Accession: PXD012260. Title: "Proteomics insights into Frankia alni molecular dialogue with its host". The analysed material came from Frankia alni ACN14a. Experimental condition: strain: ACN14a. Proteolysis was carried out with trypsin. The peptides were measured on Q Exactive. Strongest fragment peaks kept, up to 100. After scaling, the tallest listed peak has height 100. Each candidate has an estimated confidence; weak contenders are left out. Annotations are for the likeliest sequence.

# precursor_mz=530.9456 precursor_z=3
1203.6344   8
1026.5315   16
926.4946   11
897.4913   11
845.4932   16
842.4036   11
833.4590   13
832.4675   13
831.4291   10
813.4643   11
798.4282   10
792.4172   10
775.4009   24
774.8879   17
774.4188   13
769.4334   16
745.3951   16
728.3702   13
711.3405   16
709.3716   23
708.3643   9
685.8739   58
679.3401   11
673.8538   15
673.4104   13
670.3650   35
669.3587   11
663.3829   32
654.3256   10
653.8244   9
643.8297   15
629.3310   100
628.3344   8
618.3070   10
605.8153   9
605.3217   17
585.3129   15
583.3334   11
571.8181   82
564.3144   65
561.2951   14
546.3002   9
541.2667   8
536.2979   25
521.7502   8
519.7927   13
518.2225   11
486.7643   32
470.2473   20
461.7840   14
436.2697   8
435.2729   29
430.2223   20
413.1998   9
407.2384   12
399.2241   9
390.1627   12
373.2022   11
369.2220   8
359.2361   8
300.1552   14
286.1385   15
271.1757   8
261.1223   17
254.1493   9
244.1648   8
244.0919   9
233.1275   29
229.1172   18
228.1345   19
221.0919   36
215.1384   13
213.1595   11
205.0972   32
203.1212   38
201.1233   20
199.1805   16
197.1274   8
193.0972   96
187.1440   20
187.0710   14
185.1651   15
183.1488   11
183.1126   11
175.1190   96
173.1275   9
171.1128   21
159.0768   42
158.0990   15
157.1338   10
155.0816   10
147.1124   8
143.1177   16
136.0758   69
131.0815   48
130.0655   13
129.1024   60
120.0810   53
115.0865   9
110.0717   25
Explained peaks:
175.1190	y1 +R
745.3951	y6
373.2022	y6(2+)
430.2223	y7(2+) +N
486.7643	y8(2+) +I
536.2979	y9(2+) +V
571.8181	y10(2+) +A
629.3310	y11(2+) +D
685.8739	y12(2+) +L
221.0919	b2 +GY
728.3702	y6-NH3
842.4036	y7-NH3
193.0972	a2
286.1385	int(DAV)
300.1552	int(LDA)
399.2241	int(LDAV)
136.0758	immonium Y
Top candidate: GYLDAVINPSETRR
P(correct): 0.99
PTMs: none
Formula: C68H111N21O23
Calculated monoisotopic mass: 1589.8162 Da
Explained intensity: 34%
Backbone bonds with an ion: 8 of 13
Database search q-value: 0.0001
From protein: Propionyl-CoA carboxylase beta chain (PCCase) (Propanoyl-CoA:carbon dioxide ligase) (pcc, Q0RRE6)
Apparently also in the isolation window: FGVPYEQVSLSAHR, charge 3, m/z 530.61; its peaks: b2 205.0972, y4 470.2473, y5 583.3334, y6 670.3650, y7 769.4334, y8 897.4913, y9 1026.5315